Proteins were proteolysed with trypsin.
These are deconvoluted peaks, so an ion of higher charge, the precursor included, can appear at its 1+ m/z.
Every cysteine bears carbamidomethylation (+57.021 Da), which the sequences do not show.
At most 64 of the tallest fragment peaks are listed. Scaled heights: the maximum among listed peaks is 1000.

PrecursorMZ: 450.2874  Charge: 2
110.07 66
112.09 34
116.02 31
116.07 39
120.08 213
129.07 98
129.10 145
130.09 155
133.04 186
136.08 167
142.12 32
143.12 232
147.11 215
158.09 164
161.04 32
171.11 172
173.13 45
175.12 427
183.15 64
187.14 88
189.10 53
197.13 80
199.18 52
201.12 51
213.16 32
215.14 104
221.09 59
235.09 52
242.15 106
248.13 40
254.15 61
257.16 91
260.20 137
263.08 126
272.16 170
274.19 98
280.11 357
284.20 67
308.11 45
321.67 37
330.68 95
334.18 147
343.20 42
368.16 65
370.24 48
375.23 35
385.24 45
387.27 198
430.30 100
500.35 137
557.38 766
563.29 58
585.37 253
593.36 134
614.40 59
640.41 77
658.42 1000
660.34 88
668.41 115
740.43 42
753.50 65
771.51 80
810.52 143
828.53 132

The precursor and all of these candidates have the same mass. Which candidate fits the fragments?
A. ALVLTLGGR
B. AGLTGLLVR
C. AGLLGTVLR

B fits best.

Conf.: 0.99
What each peak is:
112.09 imm(R-NH3)
129.07 b2
143.12 int(GL-CO)
158.09 y1-NH3
171.11 int(GL)
175.12 y1
187.14 int(LT-CO)
197.13 int(LT-H2O)
213.16 int(LV)
215.14 int(LT)
242.15 b3
254.15 int(GLT-H2O)
257.16 y2-NH3
272.16 int(GLT)
274.19 y2
284.20 int(GLL)
343.20 b4
370.24 y3-NH3
385.24 int(LTGL)
387.27 y3
500.35 y4
557.38 y5
640.41 y6-H2O
658.42 y6
753.50 y7-H2O
771.51 y7
810.52 y8-H2O
828.53 y8